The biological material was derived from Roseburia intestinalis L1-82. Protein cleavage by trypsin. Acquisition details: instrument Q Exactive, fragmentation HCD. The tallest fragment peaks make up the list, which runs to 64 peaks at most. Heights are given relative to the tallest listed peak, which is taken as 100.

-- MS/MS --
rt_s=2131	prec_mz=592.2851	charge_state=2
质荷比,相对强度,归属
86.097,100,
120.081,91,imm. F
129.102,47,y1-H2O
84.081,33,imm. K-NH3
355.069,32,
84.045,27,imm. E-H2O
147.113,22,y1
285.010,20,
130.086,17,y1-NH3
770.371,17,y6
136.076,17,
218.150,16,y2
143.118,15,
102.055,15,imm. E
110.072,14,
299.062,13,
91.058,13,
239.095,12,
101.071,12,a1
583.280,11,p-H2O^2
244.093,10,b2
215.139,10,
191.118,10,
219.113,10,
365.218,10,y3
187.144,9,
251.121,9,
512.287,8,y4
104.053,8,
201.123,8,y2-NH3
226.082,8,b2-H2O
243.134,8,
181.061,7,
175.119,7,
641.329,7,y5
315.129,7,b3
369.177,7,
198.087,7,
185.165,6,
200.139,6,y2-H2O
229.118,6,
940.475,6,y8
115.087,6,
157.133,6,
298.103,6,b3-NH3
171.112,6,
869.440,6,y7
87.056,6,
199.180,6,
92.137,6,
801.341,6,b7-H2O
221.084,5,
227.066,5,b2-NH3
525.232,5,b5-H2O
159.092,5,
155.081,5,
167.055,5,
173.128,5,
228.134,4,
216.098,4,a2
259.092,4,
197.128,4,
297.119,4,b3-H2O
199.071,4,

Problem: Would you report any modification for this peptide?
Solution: Negative.

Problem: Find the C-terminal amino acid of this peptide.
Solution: Lysine (K)

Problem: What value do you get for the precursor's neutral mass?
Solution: It comes to 1182.556 Da, via (m/z − 1.00728) × 2.

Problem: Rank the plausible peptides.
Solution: QDAVEEFFAK
How sure: 99%
Close rivals: none

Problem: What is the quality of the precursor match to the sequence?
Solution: Error 0.0 ppm vs. calculated m/z 592.2851.

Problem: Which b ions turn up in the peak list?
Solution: b2 and b3.